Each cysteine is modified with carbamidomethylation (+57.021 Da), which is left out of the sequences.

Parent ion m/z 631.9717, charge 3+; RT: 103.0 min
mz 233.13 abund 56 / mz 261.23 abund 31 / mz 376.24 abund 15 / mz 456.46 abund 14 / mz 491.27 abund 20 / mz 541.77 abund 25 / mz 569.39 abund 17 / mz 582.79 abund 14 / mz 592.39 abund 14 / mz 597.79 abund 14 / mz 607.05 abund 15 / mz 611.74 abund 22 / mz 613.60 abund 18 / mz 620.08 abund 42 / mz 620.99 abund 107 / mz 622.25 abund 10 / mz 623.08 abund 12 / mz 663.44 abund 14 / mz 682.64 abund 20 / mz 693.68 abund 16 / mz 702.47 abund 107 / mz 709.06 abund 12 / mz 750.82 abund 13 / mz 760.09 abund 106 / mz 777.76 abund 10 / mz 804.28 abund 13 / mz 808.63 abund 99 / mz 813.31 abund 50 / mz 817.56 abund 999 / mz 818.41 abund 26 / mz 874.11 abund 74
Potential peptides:
  FLDDYGTFDHTALVNR(+10.01) (99%)
PTMs: a heavy SILAC label on R16 | Molecular formula: C79[13C]6H122N18[15N]4O27 | Calculated mass: 1892.8932 Da | Explained intensity: 81% | Cleavages seen: 6 of 15 | Source protein: Uncharacterized protein (NWMN_1736, A0A0H3K974) | Species: Staphylococcus aureus | Order not shown by the fragments: G6-T7, F8-R16
Identified fragments: a2 at 233.13; b2 at 261.23; b4 at 491.27; y9++ at 541.77; y11++ at 620.99; y12++ at 702.47; y13++ at 760.09; y14-H2O++ at 808.63; y14++ at 817.56; y15++ at 874.11

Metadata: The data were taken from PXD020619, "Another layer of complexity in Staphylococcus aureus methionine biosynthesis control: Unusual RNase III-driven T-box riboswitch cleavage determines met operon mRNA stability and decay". Derived from Staphylococcus aureus subsp. aureus str. Newman. Proteolysis was carried out with trypsin. Method used for fragmentation: CID. The fragment scans are low resolution (about ±0.5 m/z).